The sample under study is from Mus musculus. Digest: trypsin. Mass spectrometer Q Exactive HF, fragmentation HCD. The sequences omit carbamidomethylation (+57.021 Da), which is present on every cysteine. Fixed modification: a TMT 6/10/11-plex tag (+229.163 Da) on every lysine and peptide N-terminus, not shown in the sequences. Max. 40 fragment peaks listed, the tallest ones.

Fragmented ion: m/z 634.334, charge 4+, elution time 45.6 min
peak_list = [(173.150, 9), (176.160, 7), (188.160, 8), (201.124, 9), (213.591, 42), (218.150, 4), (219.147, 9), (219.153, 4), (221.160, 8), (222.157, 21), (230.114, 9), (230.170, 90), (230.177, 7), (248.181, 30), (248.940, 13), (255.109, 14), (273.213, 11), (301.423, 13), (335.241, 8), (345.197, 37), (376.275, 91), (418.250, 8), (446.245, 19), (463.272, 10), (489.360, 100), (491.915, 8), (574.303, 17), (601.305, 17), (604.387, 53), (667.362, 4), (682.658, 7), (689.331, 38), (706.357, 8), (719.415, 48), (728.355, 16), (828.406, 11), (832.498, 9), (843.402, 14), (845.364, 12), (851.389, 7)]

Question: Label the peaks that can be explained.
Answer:
376.275 y1
489.360 y2
604.387 y3
719.415 y4
832.498 y5
667.362 y9++
345.197 b1
446.245 b2
574.303 b3
689.331 b4
601.305 b8++
682.658 b15+++
828.406 b5-NH3
728.355 b10-NH3++
843.402 b12-NH3++
418.250 a2
230.114 TQ internal
230.170 cleaved tag

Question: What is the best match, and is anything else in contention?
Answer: DTQDRLQDRDTEIDDLK
P(correct): 99%
Lower-ranked matches: -

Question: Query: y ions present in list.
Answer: y1, y2, y3, y4, y5 and y9.

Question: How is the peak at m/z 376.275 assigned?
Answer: Ion: y1. m/z: 376.275. Corresponds to the last residue (K), charge 1+.

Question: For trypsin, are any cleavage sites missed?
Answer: 2 in total, after R5 and R9.

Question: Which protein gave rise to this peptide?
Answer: Syntaphilin (Snph, Q80U23), residues 95 to 111.